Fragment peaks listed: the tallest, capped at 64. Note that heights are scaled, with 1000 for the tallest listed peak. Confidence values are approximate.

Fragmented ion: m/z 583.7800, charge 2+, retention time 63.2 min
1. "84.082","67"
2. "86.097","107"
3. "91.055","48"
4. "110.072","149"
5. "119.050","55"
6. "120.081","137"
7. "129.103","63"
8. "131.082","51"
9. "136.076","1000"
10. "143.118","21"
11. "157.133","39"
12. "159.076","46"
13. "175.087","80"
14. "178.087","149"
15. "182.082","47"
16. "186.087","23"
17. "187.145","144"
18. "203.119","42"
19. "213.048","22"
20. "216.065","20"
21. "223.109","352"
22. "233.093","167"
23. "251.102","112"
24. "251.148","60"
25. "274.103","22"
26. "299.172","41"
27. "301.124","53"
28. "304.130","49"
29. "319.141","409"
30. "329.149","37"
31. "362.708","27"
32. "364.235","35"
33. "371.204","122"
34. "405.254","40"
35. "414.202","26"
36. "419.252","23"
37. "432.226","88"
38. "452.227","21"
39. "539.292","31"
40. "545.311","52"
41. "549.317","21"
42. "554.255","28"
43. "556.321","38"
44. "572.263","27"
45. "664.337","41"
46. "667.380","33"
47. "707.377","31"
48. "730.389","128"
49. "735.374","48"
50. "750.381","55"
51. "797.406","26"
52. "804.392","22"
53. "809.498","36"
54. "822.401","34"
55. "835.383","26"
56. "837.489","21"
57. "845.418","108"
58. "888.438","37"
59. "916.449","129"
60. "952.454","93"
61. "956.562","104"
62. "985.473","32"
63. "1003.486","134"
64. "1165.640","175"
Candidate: YSADGQLLHY, probability 99%
Modifications: none; Chemical formula: C53H75N13O17; Monoisotopic mass: 1165.5404 Da; Precursor mass error: +4.3 ppm; Matched intensity: 60%; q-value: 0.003; Protein: Rho GTPase-activating protein 39 (ARHGAP39, Q9C0H5); Protein positions: 189-198; Neutral mass: 1165.545 Da; Stretches of unproven order: G5-Q6
Peaks accounted for: y1 (182.082); y2 (319.141); y3 (432.226); y4 (545.311); y6 (730.389); y7 (845.418); y8 (916.449); y9 (1003.486); b2 (251.102); b9 (985.473); y7-H2O++ (414.202); b2-H2O (233.093); b3-H2O (304.130); a2 (223.109); internal-SA-CO (131.082); internal-SA (159.076); internal-GQ (186.087); internal-SAD (274.103); internal-GQL (299.172); internal-LLH (364.235); imm L/I (86.097); imm H (110.072); imm Y (136.076)

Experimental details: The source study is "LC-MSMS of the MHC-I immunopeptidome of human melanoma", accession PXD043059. Source species: Homo sapiens. The sample: extract: MHC class I immunoprecipitated peptides. Digestion: none; peptides measured without protease treatment. The data come from orbitrap.